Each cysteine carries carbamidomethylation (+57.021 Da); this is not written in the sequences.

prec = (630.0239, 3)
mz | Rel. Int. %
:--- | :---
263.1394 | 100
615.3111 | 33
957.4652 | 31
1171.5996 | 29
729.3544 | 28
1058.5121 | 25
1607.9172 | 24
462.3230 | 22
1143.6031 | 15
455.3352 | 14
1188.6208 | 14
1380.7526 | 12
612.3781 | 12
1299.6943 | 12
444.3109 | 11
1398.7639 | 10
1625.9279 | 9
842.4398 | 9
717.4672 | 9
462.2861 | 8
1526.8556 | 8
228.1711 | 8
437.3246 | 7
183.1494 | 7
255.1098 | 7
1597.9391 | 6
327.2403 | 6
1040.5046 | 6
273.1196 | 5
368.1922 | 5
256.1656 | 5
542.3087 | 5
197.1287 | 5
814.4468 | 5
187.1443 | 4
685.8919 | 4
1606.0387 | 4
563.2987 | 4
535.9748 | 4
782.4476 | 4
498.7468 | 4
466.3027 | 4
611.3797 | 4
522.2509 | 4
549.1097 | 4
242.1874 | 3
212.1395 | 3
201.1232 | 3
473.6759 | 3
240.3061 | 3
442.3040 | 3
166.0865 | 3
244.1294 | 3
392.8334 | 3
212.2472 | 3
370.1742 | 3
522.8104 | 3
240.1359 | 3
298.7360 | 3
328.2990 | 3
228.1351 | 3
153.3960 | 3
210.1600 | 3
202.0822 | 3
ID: TREIDGGLDTIKVKVPF
Estimated probability: 0.99
Molecular formula: C85H142N22O26 | Matched intensity: 69% | Bonds covered: 11 of 16 | From protein: Electron transfer flavoprotein subunit beta (etfb-1, Q9TXI4) | Location: 161-177 | Protein's organism: Caenorhabditis elegans | Observed mass: 1887.050 Da | Residues the ladder does not order: T1-D5
Ion assignments:
| m/z | ion |
|---|---|
| 166.0865 | y1 |
| 197.1287 | internal-VP |
| 228.1351 | internal-GGL |
| 228.1711 | internal-KV |
| 242.1874 | internal-IK |
| 263.1394 | y2 |
| 327.2403 | internal-VKV |
| 370.1742 | b3-NH3 |
| 442.3040 | internal-TIKV |
| 455.3352 | internal-KVKV |
| 466.3027 | y8^2 |
| 615.3111 | b5 |
| 685.8919 | y13-H2O^2 |
| 717.4672 | y6 |
| 729.3544 | b7 |
| 814.4468 | a8 |
| 842.4398 | b8 |
| 957.4652 | b9 |
| 1040.5046 | b10-H2O |
| 1058.5121 | b10 |
| 1143.6031 | a11 |
| 1171.5996 | b11 |
| 1299.6943 | b12 |
| 1380.7526 | b13-H2O |
| 1398.7639 | b13 |
| 1526.8556 | b14 |
| 1597.9391 | a15 |
| 1607.9172 | b15-H2O |
| 1625.9279 | b15 |

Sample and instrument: This sample is of Caenorhabditis elegans origin. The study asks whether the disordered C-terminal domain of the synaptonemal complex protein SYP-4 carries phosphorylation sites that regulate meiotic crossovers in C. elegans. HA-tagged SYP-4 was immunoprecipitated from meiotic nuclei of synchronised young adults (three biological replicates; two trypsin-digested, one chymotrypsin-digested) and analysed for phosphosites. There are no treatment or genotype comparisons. Sample details: strain: syp-4::ha(ie29); gfp::cosa-1(meIs8); genotype: HA-tagged SYP-4, GFP-tagged COSA-1; material: meiotic nuclei from germline; time: young adult (48 hours after L1); medium: peptone-enriched nematode growth medium with E. coli OP50; treatment: bait: anti-HA antibody (SYP-4::HA); extract: anti-HA immunoprecipitation, in-gel digestion. Digestion was done with chymotrypsin.